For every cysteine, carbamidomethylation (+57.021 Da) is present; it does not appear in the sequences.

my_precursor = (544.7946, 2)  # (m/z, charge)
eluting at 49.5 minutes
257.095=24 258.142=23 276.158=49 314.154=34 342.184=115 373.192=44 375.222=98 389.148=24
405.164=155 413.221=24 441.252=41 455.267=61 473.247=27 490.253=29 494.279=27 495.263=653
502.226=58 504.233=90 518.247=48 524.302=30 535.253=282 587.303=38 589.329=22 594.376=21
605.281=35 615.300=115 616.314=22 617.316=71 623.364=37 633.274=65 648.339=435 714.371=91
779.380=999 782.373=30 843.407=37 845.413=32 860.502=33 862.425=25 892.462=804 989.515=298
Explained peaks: 276.158 y2 +EK, 375.222 y3 +V, 535.253 y4 +C, 648.339 y5 +L, 779.380 y6 +M, 892.462 y7 +L, 989.515 y8 +P, 495.263 y8²⁺, 441.252 b4, 714.371 b6 +LC, 258.142 y2-H2O, 342.184 internal PLM, 373.192 internal LCV, 389.148 internal CVE, 405.164 internal MLC, 455.267 internal PLML, 504.233 internal MLCV, 518.247 internal LMLC, 615.300 internal PLMLC
Putative peptide: VPLMLCVEK [99%]
Modifications: only the fixed ones | Elemental formula: C48H85N11O13S2 | Monoisotopic mass: 1087.5770 Da | Bond coverage: 7 of 8 | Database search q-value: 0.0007

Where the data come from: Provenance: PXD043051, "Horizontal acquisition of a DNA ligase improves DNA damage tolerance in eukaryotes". Species: Adineta vaga. Digested with trypsin. The data come from timsTOF Pro.